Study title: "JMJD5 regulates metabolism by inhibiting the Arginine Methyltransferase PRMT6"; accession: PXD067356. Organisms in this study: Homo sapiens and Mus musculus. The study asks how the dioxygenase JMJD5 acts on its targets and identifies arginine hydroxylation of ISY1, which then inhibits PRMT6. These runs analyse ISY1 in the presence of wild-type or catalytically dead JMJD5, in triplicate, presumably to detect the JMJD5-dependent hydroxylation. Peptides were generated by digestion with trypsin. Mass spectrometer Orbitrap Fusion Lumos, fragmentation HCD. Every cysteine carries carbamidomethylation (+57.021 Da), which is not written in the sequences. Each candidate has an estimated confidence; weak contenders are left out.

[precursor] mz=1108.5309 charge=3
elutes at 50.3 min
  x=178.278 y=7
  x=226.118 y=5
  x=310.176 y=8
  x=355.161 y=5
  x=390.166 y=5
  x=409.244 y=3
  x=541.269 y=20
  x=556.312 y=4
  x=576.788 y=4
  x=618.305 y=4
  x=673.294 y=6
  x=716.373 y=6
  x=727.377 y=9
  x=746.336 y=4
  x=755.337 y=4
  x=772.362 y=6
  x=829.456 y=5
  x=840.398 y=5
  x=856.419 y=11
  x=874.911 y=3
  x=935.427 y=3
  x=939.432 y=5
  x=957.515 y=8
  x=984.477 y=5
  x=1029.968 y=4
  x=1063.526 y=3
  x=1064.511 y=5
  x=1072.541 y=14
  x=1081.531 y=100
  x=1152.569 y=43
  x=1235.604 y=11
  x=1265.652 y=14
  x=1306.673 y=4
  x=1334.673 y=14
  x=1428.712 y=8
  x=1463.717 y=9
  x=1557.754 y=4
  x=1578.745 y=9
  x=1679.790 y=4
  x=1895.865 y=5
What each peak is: int. PQ at 226.12 | y2 at 310.18 | int. PQE at 355.16 | int. PYE at 390.17 | y3 at 409.24 | y9^2 at 541.27 | y4 at 556.31 | y10^2 at 576.79 | b10^2 at 618.31 | int. PQEGNF at 673.29 | b6 at 716.37 | y6 at 727.38 | int. PYELQD at 746.34 | b7 at 829.46 | b14^2 at 840.40 | y7 at 856.42 | b15-18^2 at 874.91 | b16-18^2 at 939.43 | b8 at 957.52 | y8 at 984.48 | b17^2 at 1029.97 | y9-18 at 1063.53 | y9-17 at 1064.51 | b9 at 1072.54 | y9 at 1081.53 | y10 at 1152.57 | b10 at 1235.60 | y11 at 1265.65 | a11 at 1306.67 | b11 at 1334.67 | y12 at 1428.71 | b12 at 1463.72 | y13 at 1557.75 | b13 at 1578.75 | b14 at 1679.79 | b16 at 1895.87
Top hit: GRLPYELQDYVEDTSEYLAPQEGNFVYK
Probability: 75%
Not ruled out: GRLPYELQDYVEDTSEYIAPQEGNFVYK 25%
Measured neutral mass: 3322.571 Da